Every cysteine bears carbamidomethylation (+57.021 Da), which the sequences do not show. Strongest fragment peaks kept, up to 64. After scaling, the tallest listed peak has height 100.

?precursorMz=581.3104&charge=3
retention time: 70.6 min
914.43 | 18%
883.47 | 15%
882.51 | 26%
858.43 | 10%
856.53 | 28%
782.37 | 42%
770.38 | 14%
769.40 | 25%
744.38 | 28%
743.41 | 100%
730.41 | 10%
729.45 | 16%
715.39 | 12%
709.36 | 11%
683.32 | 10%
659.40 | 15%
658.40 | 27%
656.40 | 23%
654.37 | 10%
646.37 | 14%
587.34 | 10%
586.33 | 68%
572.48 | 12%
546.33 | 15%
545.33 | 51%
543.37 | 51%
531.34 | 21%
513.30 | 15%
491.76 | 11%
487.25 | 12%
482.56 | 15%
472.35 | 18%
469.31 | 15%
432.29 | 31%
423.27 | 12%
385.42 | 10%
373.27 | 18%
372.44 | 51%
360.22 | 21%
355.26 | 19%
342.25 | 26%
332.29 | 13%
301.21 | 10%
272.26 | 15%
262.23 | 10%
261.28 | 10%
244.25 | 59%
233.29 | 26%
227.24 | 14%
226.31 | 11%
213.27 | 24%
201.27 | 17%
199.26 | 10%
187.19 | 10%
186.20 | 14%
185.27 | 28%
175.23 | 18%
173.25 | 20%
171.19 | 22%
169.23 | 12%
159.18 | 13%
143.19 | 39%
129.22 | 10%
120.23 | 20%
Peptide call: [Delta:H(2)C(2)]-LMTDGILLAEIQQDR (confidence 0.40) or IFNADWIIDGKPQPK (confidence 0.20) or something unlisted (confidence 0.40)
Another sequence also explains some of the peaks.
Observed mass: 1740.909 Da
Fragment matches, taking the likeliest candidate: y1 (175.23); b4^2+ (244.25); b3 (372.44); b3 iso1 (373.27); b4 (487.25); y9^2+ (543.37)

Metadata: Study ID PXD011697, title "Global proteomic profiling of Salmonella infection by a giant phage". The sample is from Salmonella phage SPN3US. Recorded for this sample: material: cells; medium: M9CA medium with glucose. For digestion, trypsin was used. Note that the instrument was Orbitrap Fusion Lumos. Low-resolution MS/MS; allow 0.5 m/z on fragment masses.